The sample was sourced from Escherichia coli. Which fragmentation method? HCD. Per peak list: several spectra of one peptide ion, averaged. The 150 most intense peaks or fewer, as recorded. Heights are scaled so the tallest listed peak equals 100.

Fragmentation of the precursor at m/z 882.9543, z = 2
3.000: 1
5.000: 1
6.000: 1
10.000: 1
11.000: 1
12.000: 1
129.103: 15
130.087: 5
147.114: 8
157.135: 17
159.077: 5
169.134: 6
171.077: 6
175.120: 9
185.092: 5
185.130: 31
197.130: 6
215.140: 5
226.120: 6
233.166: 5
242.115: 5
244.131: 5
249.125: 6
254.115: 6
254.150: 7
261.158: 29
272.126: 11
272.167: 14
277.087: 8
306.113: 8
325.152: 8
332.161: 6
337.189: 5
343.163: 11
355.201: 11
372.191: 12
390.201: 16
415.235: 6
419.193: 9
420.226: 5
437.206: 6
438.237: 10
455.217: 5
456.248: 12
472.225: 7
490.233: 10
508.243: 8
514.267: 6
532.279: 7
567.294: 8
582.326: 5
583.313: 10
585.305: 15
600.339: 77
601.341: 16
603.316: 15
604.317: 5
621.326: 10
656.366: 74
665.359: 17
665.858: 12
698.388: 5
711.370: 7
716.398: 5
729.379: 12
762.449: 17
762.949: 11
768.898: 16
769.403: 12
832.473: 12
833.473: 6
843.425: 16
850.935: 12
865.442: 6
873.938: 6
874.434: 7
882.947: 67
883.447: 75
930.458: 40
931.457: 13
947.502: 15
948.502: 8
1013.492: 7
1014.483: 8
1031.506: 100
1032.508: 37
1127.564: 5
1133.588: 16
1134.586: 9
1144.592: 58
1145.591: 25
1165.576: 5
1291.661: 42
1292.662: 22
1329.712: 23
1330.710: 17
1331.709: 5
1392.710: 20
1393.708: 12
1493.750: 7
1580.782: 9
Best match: IASTTFITSNEPIENK
Confidence: 99%
Peak identities: 1031.51: y9, 600.34: y5, 883.45: p++ isotope, 882.95: p++, 1144.59: y10, 1291.66: y11, 930.46: y8, 1032.51: y9 isotope, 185.13: b2, 261.16: y2, 1145.59: y10 isotope, 1292.66: y11 isotope, 1392.71: y12, 157.14: a2, 390.20: y3, 601.34: y5 isotope, 843.43: y7, 129.10: y1-H2O, 603.32: b6-H2O, 931.46: y8 isotope, 456.25: b5-H2O, 372.19: y3-H2O, 729.38: y6, 1393.71: y12 isotope, 355.20: b4-H2O, 621.33: b6, 583.31: y5-NH3, 1580.78: y14, 147.11: y1, 1014.48: y9-NH3, 254.15: b3-H2O, 711.37: y6-H2O, 1493.75: y13, 1013.49: y9-H2O, 249.13: internal-TF, 197.13: internal-IT-H2O, 437.21: internal-STTF, 1127.56: y10-NH3, 215.14: internal-IT, 159.08: internal-AS, 244.13: y2-NH3, 604.32: b6-H2O isotope, 716.40: b7-H2O, 582.33: y5-H2O, 1165.58: b11, 130.09: y1-NH3